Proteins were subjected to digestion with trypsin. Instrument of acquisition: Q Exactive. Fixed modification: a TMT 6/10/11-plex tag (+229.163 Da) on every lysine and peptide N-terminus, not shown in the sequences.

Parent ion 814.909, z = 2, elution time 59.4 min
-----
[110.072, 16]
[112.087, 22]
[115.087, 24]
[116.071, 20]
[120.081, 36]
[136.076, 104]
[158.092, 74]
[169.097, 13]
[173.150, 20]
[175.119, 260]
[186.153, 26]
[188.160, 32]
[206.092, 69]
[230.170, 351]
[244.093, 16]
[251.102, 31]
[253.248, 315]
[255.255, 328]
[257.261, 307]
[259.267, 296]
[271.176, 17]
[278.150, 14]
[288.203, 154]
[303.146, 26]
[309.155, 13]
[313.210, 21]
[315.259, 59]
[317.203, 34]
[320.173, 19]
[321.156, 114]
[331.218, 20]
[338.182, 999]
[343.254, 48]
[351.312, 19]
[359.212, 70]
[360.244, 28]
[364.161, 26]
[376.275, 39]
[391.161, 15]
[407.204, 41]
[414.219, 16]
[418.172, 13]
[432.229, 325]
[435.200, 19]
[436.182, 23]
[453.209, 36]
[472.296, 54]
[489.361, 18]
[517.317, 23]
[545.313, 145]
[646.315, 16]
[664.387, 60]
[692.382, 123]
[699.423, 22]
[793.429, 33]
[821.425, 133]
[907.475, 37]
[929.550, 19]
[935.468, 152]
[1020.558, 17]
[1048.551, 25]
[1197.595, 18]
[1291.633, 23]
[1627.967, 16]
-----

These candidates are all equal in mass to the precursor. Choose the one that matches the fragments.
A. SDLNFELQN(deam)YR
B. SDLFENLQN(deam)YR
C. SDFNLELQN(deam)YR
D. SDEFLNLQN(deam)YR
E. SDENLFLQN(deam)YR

B, namely SDLFENLQN(deam)YR.

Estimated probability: 99%
Fragment assignments: {"Imm-R-NH3": 112.087, "Imm-F": 120.081, "Imm-Y": 136.076, "y1-NH3": 158.092, "y1": 175.119, "intact tag": 230.170, "internal EN": 244.093, "b1": 317.203, "y2-H2O": 320.173, "y2-NH3": 321.156, "y2": 338.182, "internal FEN": 391.161, "b2-H2O": 414.219, "b2": 432.229, "y3-H2O": 435.200, "y3-NH3": 436.182, "y3": 453.209, "a3": 517.317, "b3": 545.313, "a4": 664.387, "b4": 692.382, "a5": 793.429, "b5": 821.425, "a6": 907.475, "b6": 935.468, "a7": 1020.558, "b7": 1048.551, "y9": 1197.595, "b9": 1291.633}